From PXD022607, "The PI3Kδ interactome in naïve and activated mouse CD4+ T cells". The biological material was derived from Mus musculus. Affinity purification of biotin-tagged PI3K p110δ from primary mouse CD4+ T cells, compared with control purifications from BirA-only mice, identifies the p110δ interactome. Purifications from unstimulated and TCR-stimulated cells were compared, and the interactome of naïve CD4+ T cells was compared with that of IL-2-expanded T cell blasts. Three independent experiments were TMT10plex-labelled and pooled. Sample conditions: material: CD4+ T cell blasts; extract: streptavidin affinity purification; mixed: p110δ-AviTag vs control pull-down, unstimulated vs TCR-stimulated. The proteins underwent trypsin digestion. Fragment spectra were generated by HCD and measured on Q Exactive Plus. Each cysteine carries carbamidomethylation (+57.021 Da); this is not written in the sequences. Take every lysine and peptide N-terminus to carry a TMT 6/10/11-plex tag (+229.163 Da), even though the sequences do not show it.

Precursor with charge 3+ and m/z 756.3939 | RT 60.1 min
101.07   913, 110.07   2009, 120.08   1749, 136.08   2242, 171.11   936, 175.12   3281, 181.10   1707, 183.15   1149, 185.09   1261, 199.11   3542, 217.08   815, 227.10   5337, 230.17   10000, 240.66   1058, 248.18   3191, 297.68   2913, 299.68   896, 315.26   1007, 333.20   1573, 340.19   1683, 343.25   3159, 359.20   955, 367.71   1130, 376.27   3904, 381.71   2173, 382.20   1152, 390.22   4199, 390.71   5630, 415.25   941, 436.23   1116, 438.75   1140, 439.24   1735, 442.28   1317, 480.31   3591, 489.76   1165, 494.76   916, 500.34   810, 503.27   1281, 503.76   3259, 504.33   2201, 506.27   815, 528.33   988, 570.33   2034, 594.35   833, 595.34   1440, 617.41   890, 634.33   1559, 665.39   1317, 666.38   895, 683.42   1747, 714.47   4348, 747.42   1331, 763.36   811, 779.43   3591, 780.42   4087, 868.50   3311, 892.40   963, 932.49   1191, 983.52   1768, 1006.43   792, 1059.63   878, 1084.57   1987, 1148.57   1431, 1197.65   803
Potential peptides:
- GCTSQEGGTTPTFPIQK [0.90]
Modifications: only the fixed ones; Calculated monoisotopic mass: 2266.1669 Da; Precursor error: -3.1 ppm; Cleavages seen: 8 of 16; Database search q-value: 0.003; Protein match: Probable ATP-dependent RNA helicase DHX40 (Dhx40, Q6PE54); Position in protein: 41-57; Taxon: Mus musculus; Neutral mass: 2266.160 Da; Order not shown by the fragments: G1-Q5, P11-F13
Identified fragments: 230.17 = intact tag, 714.47 = y4, 376.27 = y1, 504.33 = y2, 120.08 = Imm-F, 892.40 = b6, 101.07 = Imm-Q, 617.41 = y3, 1059.63 = y7, 763.36 = b5, 1006.43 = b8
Probably co-isolated: IHNANPELTDGQIQAM(ox)LR/3 at m/z 756.07, with 175.12 = y1, 480.31 = b2, 506.27 = y4, 594.35 = b3, 634.33 = y5, 665.39 = b4, 747.42 = y6, 779.43 = b5, 932.49 = y8, 1148.57 = y10